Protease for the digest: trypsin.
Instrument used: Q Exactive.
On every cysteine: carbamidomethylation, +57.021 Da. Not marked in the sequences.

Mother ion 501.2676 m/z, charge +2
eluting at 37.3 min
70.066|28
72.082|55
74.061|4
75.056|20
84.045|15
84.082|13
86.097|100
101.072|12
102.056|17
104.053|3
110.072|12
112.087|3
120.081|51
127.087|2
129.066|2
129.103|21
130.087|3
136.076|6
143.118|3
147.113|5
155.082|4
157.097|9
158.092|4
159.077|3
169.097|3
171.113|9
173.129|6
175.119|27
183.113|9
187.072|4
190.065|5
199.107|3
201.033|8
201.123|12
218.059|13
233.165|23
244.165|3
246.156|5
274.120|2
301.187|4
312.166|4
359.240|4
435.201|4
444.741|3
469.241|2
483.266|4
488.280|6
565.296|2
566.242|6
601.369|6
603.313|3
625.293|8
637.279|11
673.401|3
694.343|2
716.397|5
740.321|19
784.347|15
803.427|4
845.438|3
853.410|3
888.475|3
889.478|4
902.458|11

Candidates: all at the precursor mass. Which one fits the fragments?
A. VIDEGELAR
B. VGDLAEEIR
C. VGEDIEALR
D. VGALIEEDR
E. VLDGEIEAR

The answer is C.

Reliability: very high, 99%
Labelled peaks:
Imm-L/I: 86.10
Imm-V: 72.08
y1+: 175.12
a2+: 129.10
Imm-E: 102.06
Imm-E-H2O: 84.05
y8+: 902.46
b2+: 157.10
y4+: 488.28
y5+: 601.37
y6+: 716.40
y3+: 359.24
y5++: 301.19
y1-NH3+: 158.09
Imm-R-NH3: 112.09
y7+: 845.44